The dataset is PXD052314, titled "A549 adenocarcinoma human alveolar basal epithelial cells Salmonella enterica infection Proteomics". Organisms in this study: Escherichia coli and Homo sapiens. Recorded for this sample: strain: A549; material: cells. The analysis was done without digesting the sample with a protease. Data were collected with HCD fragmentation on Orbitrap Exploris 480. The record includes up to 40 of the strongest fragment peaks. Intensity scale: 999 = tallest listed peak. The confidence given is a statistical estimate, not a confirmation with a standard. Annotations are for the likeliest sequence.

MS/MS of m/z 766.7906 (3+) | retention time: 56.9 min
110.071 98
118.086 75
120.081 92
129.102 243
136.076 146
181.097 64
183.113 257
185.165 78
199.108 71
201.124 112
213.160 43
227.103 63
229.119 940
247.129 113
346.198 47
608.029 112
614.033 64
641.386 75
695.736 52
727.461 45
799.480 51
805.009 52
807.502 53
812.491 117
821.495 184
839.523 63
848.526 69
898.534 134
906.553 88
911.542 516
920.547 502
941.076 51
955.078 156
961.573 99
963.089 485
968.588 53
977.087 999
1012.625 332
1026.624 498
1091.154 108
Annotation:
118.09 y1
247.13 y2
346.20 y3
727.46 b12²⁺
821.50 b14²⁺
920.55 b16²⁺
977.09 b17²⁺
1026.62 b18²⁺
1091.15 b19²⁺
229.12 y2-H2O
812.49 b14-H2O²⁺
911.54 b16-H2O²⁺
181.10 internal TP-H2O
185.17 internal IV-CO
199.11 internal TP
213.16 internal IV
136.08 imm Y
Proposed sequence: LIVRYTRKVPQVSTPTLVEV
Match confidence: 90%
PTMs: none
Molecular formula: C105H180N28O29
Bonds covered: 6 of 19
Protein: Albumin (ALB, P02769)
Organism: Bos taurus
Measured neutral mass: 2297.350 Da